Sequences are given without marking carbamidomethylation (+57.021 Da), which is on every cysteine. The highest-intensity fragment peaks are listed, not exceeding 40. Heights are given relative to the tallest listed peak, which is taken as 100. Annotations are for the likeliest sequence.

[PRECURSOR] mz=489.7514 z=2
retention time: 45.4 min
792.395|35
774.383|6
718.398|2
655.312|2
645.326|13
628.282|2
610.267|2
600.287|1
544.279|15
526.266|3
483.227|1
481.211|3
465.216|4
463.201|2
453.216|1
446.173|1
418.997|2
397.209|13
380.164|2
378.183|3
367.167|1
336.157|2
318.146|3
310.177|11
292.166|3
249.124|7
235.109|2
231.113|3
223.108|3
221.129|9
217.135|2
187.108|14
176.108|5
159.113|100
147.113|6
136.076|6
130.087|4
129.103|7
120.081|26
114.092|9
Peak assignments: 120.081 [imm F]; 129.103 [y1-H2O]; 130.087 [y1-NH3]; 136.076 [imm Y]; 147.113 [y1]; 159.113 [a2]; 187.108 [b2]; 221.129 [int. FT-CO]; 231.113 [int. FT-H2O]; 235.109 [int. FS]; 249.124 [int. FT]; 292.166 [y2-H2O]; 310.177 [y2]; 318.146 [int. TFS-H2O]; 336.157 [int. TFS]; 397.209 [y3]; 483.227 [int. FTFS]; 526.266 [y4-H2O]; 544.279 [y4]; 645.326 [y5]; 774.383 [y6-H2O]; 792.395 [y6]
Leading candidate: SVFTFSYK
Posterior probability: 0.99
Could also be: nothing close
PTMs: none; Calculated mass: 977.4858 Da; Mass error: +2.5 ppm; Explained intensity: 86%; Measured neutral mass: 977.488 Da; Stretches of unproven order: S1-V2

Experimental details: Biological source: Homo sapiens. The data were collected using HCD fragmentation.